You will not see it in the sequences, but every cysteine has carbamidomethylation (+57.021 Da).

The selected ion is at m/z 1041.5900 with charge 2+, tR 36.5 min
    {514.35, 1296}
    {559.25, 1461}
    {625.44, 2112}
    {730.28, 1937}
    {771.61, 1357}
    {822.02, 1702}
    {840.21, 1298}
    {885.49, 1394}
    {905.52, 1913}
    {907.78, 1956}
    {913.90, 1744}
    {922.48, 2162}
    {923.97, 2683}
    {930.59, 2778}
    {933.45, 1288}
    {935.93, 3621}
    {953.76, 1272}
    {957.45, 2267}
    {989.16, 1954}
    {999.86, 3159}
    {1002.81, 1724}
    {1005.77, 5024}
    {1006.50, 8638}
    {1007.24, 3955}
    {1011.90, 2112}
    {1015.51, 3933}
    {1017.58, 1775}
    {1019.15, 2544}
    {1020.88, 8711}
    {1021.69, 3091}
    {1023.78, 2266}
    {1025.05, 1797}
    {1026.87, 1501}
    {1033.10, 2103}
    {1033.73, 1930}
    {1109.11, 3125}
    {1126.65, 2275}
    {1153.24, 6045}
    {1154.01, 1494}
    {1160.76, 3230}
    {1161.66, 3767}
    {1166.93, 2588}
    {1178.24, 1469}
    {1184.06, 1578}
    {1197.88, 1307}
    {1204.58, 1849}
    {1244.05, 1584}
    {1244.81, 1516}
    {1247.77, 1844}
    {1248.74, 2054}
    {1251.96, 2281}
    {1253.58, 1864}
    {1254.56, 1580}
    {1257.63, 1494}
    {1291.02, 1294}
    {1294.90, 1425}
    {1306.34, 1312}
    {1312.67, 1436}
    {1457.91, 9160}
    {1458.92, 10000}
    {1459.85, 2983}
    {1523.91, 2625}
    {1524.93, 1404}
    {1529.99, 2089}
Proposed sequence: VLGGLNAPISGFANVLNANLK 90%
PTMs: none
Chemical formula: C94H156N26O27
Monoisotopic mass: 2081.1633 Da
Error: +1.0 ppm
Backbone bonds with an ion: 9 of 20
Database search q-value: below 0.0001
Protein's organism: Eubacterium limosum
Neutral mass: 2081.165 Da
Residues whose order the peaks leave open: V1-L2, G3-L5, N6-A7, P8-I9, G11-F12, V15-L16, N17-K21
Matched peaks:
    {514.35, 1296} = n/a
    {559.25, 1461} = y5+
    {625.44, 2112} = b7+
    {730.28, 1937} = n/a
    {771.61, 1357} = y7+
    {822.02, 1702} = y16++
    {840.21, 1298} = n/a
    {885.49, 1394} = y8+
    {905.52, 1913} = b10-NH3+
    {907.78, 1956} = n/a
    {913.90, 1744} = n/a
    {922.48, 2162} = b10+
    {923.97, 2683} = n/a
    {930.59, 2778} = n/a
    {933.45, 1288} = n/a
    {935.93, 3621} = y19++
    {953.76, 1272} = n/a
    {957.45, 2267} = n/a
    {989.16, 1954} = n/a
    {999.86, 3159} = n/a
    {1002.81, 1724} = n/a
    {1005.77, 5024} = n/a
    {1006.50, 8638} = n/a
    {1007.24, 3955} = n/a
    {1011.90, 2112} = n/a
    {1015.51, 3933} = n/a
    {1017.58, 1775} = n/a
    {1019.15, 2544} = n/a
    {1020.88, 8711} = n/a
    {1021.69, 3091} = n/a
    {1023.78, 2266} = n/a
    {1025.05, 1797} = n/a
    {1026.87, 1501} = n/a
    {1033.10, 2103} = n/a
    {1033.73, 1930} = n/a
    {1109.11, 3125} = n/a
    {1126.65, 2275} = b12+
    {1153.24, 6045} = n/a
    {1154.01, 1494} = n/a
    {1160.76, 3230} = y11+
    {1161.66, 3767} = n/a
    {1166.93, 2588} = n/a
    {1178.24, 1469} = n/a
    {1184.06, 1578} = n/a
    {1197.88, 1307} = b13+
    {1204.58, 1849} = n/a
    {1244.05, 1584} = n/a
    {1244.81, 1516} = n/a
    {1247.77, 1844} = y12+
    {1248.74, 2054} = n/a
    {1251.96, 2281} = n/a
    {1253.58, 1864} = n/a
    {1254.56, 1580} = n/a
    {1257.63, 1494} = n/a
    {1291.02, 1294} = n/a
    {1294.90, 1425} = n/a
    {1306.34, 1312} = n/a
    {1312.67, 1436} = n/a
    {1457.91, 9160} = y14+
    {1458.92, 10000} = y14+ 13C
    {1459.85, 2983} = n/a
    {1523.91, 2625} = b16+
    {1524.93, 1404} = b16+ 13C
    {1529.99, 2089} = n/a

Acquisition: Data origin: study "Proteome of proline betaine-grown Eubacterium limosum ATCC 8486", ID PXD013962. Source organism: Eubacterium limosum. The sample: strain: ATCC 8486; material: cells; medium: defined medium with 50 mM proline betaine; treatment: growth substrate proline betaine. Cleaved with trypsin. The instrument was Orbitrap Fusion. Low-resolution MS/MS; allow 0.5 m/z on fragment masses.